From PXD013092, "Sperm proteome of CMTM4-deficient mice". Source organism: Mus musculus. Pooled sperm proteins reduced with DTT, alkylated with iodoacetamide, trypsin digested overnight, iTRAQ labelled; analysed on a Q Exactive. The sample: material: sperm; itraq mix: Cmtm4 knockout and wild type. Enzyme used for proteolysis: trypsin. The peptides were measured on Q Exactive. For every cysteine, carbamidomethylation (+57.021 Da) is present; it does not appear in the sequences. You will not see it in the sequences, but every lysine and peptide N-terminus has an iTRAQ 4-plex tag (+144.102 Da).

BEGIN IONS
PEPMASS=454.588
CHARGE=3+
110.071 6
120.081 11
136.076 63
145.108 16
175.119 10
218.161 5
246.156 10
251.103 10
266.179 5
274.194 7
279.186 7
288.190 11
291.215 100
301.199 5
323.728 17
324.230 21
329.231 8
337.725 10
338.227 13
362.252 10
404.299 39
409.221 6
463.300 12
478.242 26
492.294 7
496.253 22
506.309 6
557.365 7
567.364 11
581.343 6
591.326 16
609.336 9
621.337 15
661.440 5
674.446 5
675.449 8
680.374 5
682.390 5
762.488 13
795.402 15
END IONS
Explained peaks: 291.215 y1 +K, 404.299 y2 +L, 567.364 y3 +Y, 682.390 y4 +D, 246.156 b1 +T, 409.221 b2 +Y, 496.253 b3 +S, 609.336 b4 +L, 680.374 b5 +A, 795.402 b6 +D, 478.242 b3-H2O, 591.326 b4-H2O, 218.161 a1, 581.343 a4, 251.103 int YS, 136.076 imm. Y, 145.108 tag ion
Best candidate: TYSLADYLK (confidence 0.99)
Intensity explained: 63% | Measured neutral mass: 1360.742 Da